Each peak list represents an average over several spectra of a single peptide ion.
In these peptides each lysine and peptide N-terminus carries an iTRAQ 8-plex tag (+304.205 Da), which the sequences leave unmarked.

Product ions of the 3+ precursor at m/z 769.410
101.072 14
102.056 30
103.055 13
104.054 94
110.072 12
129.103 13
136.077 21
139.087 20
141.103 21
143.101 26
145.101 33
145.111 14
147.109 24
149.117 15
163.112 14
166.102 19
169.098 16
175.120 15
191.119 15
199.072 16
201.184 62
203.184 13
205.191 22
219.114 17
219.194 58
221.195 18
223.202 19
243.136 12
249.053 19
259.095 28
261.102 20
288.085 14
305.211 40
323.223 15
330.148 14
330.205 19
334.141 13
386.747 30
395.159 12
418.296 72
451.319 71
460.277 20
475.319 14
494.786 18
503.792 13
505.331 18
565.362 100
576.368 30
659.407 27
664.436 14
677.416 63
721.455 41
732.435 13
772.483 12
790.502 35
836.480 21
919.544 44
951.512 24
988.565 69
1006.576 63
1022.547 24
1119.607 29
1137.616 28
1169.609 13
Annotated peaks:
m/z 451.319: y1
m/z 565.362: y2
m/z 664.436: y3
m/z 721.455: y4
m/z 836.480: y5
m/z 951.512: y6
m/z 1022.547: y7
m/z 1169.609: y8
m/z 418.296: b1
m/z 505.331: b2
m/z 576.368: b3
m/z 677.416: b4
m/z 790.502: b5
m/z 919.544: b6
m/z 1006.576: b7
m/z 1137.616: b8
m/z 659.407: b4-H2O
m/z 772.483: b5-H2O
m/z 988.565: b7-H2O
m/z 1119.607: b8-H2O
m/z 191.119: int FA-CO
m/z 219.114: int FA
m/z 243.136: int LE
m/z 288.085: int DDG
m/z 334.141: int FAD
m/z 102.056: immonium E
m/z 104.054: immonium M
m/z 305.211: whole tag
Interpretation: LSATLESMFADDGVNK
Conf.: very high
Close rivals: none found
Cleavages seen: 15 of 15 | Protein match: 4-alpha-glucanotransferase (malQ, P15977) | Location: 663-678

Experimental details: The sample was taken from Escherichia coli. Ions fragmented via HCD.